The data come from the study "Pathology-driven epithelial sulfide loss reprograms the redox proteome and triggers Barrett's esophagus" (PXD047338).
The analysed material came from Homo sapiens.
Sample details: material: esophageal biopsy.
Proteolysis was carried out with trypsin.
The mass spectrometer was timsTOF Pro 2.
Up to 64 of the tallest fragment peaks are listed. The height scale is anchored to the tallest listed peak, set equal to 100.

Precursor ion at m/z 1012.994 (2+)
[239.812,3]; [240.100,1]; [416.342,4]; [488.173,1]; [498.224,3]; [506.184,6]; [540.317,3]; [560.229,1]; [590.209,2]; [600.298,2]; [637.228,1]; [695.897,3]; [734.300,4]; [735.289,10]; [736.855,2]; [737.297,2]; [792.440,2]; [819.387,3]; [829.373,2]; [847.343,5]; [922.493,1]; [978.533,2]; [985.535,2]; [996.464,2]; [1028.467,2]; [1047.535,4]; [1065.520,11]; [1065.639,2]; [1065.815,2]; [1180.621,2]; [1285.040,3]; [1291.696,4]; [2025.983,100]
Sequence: FDGGEEVLISGEFNDLRK
Confidence: fairly high, 90%
Modified residues: none | Elemental formula: C89H137N23O31 | Calculated monoisotopic mass: 2023.9851 Da | Explained intensity: 19% | Bond coverage: 5 of 17 | From protein: 2,4-dienoyl-CoA reductase [(3E)-enoyl-CoA-producing], mitochondrial (DECR1, Q16698) | Location: 299-316 | Protein's organism: Homo sapiens | Precursor neutral mass: 2023.973 Da | Residues whose order the peaks leave open: F1-E5, S10-E12, F13-K18
Assignments:
y6+: 792.440
y9+: 1065.520
y11+: 1291.696
y12++: 695.897
b5+: 506.184
b7+: 734.300
y9-H2O+: 1047.535
b5-H2O+: 488.173
b8-H2O+: 829.373